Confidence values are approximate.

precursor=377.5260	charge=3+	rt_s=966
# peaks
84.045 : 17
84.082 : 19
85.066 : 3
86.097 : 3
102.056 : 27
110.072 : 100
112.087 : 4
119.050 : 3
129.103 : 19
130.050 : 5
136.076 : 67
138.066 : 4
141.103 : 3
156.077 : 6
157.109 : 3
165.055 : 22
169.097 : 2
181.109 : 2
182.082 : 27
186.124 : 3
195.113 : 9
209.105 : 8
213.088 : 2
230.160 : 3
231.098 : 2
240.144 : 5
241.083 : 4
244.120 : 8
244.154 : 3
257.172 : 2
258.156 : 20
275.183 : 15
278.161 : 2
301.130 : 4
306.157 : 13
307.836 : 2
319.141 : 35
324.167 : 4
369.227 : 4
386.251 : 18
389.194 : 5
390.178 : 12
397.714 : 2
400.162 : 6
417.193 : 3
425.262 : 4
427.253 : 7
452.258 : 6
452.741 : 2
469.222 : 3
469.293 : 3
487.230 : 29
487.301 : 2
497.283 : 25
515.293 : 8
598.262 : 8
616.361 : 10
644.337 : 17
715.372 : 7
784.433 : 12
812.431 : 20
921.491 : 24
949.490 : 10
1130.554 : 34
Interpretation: RTKEEPAHY
Probability: 99%
Calculated monoisotopic mass: 1129.5516 Da
Precursor mass error: +4.0 ppm
Explained intensity: 78%
Bonds covered: 7 of 8
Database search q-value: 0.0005
Measured neutral mass: 1129.556 Da
Peak identities: 84.045 is E-H2O immonium | 84.082 is K-NH3 immonium | 102.056 is E immonium | 110.072 is H immonium | 112.087 is R-NH3 immonium | 136.076 is Y immonium | 141.103 is internal-PA-CO | 169.097 is internal-PA | 181.109 is internal-AH-CO | 182.082 is y1 | 209.105 is internal-AH | 230.160 is a2 | 240.144 is b2-H2O | 244.120 is y4++ | 258.156 is b2 | 301.130 is y2-H2O | 306.157 is internal-PAH | 319.141 is y2 | 369.227 is b3-NH3 | 386.251 is b3 | 390.178 is y3 | 397.714 is b7-H2O++ | 469.222 is y4-H2O | 487.230 is y4 | 487.301 is a4 | 497.283 is b4-H2O | 515.293 is b4 | 598.262 is y5-H2O | 644.337 is b5 | 784.433 is a7 | 812.431 is b7 | 921.491 is a8 | 949.490 is b8 | 1130.554 is p

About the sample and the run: The sample under study is from Homo sapiens. Sample conditions: extract: MHC class I immunoprecipitated peptides. Digestion: none; peptides measured without protease treatment. For these measurements the instrument was orbitrap.